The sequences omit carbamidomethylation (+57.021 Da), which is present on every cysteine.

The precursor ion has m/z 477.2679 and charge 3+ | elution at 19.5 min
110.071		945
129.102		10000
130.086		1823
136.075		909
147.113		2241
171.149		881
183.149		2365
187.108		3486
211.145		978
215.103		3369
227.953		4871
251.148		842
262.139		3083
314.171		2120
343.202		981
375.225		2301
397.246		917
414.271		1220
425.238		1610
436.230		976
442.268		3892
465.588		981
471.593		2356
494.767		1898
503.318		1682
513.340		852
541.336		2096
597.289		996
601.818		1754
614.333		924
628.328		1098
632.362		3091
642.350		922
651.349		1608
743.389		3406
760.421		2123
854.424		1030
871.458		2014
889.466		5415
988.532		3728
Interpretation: KVN[Deamidated]VVEQEKIDK
Confidence: good
Modifications: deamidation on N3
Chemical formula: C62H108N16O22
Mass error: -0.4 ppm
Explained intensity: 81%
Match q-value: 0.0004
Peak labels:
110.071		945 unknown
129.102		10000 y1-18
130.086		1823 y1-17
136.075		909 unknown
147.113		2241 y1
171.149		881 unknown
183.149		2365 unknown
187.108		3486 internal VN[Deamidated]-28
211.145		978 b2-17
215.103		3369 internal VN[Deamidated]
227.953		4871 unknown
251.148		842 unknown
262.139		3083 y2
314.171		2120 internal VN[Deamidated]V
343.202		981 b3
375.225		2301 y3
397.246		917 unknown
414.271		1220 a4
425.238		1610 b4-17
436.230		976 y7-18^2
442.268		3892 b4
465.588		981 unknown
471.593		2356 precursor-17^3
494.767		1898 y8^2
503.318		1682 y4
513.340		852 a5
541.336		2096 b5
597.289		996 unknown
601.818		1754 y10^2
614.333		924 unknown
628.328		1098 unknown
632.362		3091 y5
642.350		922 b11^2
651.349		1608 y11^2
743.389		3406 y6-17
760.421		2123 y6
854.424		1030 unknown
871.458		2014 y7-18
889.466		5415 y7
988.532		3728 y8

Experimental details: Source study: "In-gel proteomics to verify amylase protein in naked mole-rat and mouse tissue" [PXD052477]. The study covers Mus musculus and Heterocephalus glaber. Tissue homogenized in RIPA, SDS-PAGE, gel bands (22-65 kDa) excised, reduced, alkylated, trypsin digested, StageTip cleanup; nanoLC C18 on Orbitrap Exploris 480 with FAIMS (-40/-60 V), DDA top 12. The sample: extract: in-gel tryptic digest. Proteins were subjected to digestion with trypsin. Note that the data were acquired on Orbitrap Exploris 480 with HCD fragmentation.